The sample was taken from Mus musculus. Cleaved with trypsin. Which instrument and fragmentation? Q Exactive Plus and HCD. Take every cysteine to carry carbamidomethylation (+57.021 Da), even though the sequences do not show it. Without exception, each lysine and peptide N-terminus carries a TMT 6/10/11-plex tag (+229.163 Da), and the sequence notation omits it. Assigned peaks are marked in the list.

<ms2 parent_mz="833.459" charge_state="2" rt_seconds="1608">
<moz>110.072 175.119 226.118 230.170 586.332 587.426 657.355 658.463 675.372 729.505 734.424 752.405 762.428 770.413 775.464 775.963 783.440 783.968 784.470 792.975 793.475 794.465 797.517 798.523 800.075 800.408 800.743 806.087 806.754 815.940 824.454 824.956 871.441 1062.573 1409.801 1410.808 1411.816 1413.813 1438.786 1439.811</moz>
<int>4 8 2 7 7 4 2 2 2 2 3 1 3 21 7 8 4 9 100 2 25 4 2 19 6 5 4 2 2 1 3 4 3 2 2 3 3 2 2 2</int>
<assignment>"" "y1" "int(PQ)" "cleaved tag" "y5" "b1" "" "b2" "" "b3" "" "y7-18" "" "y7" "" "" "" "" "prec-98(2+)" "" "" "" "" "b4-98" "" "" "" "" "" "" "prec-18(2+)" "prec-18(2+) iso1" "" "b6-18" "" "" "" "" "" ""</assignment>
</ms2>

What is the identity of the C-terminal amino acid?
Arginine, written R.

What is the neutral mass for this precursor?
The value is 1664.903 Da, the product of (m/z − 1.00728) and 2.

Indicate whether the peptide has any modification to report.
Affirmative: phosphorylation on S4.

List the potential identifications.
KAAS[Phospho]PSPQSVR (firm)

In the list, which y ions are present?
y1, y5 and y7.

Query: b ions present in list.
b1, b2 and b3.